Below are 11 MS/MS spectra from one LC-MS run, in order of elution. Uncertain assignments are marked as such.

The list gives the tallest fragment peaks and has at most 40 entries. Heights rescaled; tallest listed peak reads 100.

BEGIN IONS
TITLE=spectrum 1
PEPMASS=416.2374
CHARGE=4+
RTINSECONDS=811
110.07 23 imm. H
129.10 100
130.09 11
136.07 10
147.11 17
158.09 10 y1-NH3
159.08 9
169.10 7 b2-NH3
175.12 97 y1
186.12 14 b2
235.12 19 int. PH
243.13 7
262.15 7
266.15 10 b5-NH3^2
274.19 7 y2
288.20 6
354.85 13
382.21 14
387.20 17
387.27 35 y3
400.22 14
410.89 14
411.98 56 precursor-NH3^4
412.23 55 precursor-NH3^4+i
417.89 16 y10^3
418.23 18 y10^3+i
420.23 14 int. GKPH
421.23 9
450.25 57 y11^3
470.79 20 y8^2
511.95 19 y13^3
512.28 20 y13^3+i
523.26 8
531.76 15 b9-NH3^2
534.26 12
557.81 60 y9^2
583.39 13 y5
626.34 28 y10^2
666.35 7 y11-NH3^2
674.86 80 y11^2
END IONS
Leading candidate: KGKPHC[+71.0371]SRNPVLVR - probable

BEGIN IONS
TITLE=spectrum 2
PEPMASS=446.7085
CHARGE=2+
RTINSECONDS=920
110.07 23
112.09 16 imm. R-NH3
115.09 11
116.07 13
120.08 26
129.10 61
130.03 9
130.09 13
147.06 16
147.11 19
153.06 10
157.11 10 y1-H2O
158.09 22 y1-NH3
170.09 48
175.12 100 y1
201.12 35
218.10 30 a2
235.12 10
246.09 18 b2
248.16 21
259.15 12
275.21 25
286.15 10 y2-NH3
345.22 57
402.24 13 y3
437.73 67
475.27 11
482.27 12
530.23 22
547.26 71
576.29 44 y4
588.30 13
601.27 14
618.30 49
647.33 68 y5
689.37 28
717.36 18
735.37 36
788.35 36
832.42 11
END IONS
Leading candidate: NMAC[+71.0371]VQR - probable
Looks chimeric with: RFQDAVR, 2+, precursor 446.24. Ions: 345.22 [y3], 547.26 [b4], 588.30 [y5], 618.30 [b5], 717.36 [b6], 735.37 [y6]

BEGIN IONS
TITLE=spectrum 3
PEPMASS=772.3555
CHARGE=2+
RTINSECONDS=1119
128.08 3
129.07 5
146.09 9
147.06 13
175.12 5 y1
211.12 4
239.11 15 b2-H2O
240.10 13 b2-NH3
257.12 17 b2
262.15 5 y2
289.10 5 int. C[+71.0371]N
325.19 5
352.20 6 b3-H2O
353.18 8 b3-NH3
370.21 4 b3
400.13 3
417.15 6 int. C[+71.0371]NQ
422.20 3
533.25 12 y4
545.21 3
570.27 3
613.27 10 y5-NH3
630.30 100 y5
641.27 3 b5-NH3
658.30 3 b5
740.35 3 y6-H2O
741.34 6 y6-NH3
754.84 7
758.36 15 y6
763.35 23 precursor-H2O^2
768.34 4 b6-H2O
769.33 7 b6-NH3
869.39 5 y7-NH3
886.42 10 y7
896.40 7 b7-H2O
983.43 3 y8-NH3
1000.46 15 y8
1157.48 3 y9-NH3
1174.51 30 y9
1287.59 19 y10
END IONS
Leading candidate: QQIC[+71.0371]NQQPPC[+71.0371]SR - probable

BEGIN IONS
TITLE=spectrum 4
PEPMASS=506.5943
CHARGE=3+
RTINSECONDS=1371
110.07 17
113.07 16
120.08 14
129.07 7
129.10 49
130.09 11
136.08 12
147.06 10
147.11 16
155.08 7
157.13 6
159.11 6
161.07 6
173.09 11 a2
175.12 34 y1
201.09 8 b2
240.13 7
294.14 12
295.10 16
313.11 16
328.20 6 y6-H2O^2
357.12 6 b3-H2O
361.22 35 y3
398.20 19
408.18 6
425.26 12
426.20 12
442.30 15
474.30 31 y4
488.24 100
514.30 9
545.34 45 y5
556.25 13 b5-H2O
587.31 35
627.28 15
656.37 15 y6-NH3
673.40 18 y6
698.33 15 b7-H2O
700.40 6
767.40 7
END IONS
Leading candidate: EAC[+71.0371]KAAAEQAISVR - probable

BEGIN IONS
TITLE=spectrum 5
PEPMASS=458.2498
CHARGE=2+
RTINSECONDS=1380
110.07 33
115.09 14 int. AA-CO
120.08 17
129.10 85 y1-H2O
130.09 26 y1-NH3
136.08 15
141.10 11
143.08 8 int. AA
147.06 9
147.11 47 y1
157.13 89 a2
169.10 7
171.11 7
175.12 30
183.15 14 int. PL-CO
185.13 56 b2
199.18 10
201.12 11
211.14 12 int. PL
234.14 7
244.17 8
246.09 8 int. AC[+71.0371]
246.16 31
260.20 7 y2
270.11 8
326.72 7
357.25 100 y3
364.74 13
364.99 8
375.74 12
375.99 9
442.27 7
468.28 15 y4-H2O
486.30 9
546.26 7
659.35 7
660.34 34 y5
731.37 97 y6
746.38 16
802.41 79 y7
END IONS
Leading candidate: LAAC[+71.0371]EPLK - probable

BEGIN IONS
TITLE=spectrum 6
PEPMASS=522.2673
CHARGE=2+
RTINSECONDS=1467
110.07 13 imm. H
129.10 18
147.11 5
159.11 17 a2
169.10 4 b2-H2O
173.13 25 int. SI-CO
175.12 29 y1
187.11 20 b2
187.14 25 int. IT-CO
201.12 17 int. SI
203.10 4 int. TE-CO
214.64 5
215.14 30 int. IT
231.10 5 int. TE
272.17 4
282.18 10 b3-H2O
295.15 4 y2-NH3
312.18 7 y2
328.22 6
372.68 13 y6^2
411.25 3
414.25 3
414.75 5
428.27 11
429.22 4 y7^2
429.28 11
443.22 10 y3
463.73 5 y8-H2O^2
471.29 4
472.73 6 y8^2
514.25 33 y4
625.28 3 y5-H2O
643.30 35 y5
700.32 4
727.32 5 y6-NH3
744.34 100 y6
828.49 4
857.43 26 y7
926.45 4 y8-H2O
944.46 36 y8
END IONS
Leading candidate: VSITEAMHR - secure
Calculated mass: 1042.5230 Da; Bond coverage: 8 of 8

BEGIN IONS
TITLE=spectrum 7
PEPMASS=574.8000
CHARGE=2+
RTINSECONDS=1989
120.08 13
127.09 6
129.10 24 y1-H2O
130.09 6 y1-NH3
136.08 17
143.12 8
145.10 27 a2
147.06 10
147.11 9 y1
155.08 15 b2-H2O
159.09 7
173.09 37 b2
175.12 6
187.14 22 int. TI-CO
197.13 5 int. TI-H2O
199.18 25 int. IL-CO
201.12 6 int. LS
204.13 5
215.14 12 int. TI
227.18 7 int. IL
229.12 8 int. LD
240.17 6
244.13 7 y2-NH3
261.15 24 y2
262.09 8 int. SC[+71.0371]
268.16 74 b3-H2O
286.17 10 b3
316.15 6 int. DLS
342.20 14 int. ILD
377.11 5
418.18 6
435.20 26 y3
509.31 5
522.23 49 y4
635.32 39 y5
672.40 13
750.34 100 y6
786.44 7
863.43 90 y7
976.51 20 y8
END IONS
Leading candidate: ATILDLSC[+71.0371]NK - probable

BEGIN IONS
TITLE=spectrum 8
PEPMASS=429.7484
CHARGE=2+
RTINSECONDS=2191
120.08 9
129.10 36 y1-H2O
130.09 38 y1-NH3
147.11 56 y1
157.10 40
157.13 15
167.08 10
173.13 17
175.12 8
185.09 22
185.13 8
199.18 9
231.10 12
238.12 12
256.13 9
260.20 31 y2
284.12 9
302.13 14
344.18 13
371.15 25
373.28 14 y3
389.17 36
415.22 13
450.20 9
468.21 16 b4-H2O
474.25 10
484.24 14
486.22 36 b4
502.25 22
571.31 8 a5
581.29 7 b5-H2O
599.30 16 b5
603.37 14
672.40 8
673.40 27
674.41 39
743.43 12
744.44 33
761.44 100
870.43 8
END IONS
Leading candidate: ELNEILK - favoured

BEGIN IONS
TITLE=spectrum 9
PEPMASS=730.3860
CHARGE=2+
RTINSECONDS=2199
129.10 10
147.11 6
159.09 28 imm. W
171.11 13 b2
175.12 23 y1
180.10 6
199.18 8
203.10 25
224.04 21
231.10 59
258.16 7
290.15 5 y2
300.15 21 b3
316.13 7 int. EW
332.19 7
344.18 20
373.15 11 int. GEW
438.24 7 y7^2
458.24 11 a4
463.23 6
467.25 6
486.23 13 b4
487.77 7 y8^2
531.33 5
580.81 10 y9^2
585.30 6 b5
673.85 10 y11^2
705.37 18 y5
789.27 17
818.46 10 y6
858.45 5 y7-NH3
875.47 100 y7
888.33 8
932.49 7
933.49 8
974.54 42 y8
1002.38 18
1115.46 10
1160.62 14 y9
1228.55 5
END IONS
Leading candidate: LGEWVGLC[+71.0371]KIDR - probable

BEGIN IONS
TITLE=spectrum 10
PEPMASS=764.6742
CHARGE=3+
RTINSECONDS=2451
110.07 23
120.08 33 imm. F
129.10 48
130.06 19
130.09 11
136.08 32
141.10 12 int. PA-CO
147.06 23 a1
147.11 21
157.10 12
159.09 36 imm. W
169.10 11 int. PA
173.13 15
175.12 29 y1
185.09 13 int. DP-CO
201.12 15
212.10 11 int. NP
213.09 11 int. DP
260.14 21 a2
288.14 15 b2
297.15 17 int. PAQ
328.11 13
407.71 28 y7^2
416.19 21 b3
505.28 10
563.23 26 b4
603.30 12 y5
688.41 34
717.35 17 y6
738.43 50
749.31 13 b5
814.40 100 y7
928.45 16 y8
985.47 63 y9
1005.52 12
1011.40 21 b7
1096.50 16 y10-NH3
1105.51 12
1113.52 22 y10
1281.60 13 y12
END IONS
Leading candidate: C[+71.0371]IQM[+15.9949]WFDPAQGNPNEEVAR - probable

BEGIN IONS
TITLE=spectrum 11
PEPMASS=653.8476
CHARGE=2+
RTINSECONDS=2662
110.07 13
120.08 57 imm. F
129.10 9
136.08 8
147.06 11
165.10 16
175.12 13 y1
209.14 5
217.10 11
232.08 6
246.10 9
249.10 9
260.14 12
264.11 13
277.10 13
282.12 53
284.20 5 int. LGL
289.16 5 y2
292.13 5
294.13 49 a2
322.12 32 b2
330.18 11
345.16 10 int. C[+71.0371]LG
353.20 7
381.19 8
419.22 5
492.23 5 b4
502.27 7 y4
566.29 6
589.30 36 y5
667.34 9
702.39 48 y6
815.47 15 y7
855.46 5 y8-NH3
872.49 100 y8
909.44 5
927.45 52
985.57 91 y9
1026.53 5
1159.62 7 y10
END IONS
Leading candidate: FC[+71.0371]LGLLSNVNR - probable

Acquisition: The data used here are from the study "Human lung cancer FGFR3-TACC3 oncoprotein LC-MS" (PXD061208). Sample organism: Homo sapiens. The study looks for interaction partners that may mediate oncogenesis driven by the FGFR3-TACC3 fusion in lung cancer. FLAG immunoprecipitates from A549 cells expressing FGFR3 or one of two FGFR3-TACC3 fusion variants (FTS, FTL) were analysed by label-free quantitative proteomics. Experimental condition: strain: A549; material: cell lysate immunoprecipitate; genotype: FGFR3 overexpression; extract: anti-FLAG immunoprecipitation. Digestion of the proteins employed trypsin. These are HCD spectra acquired on Orbitrap Exploris 480.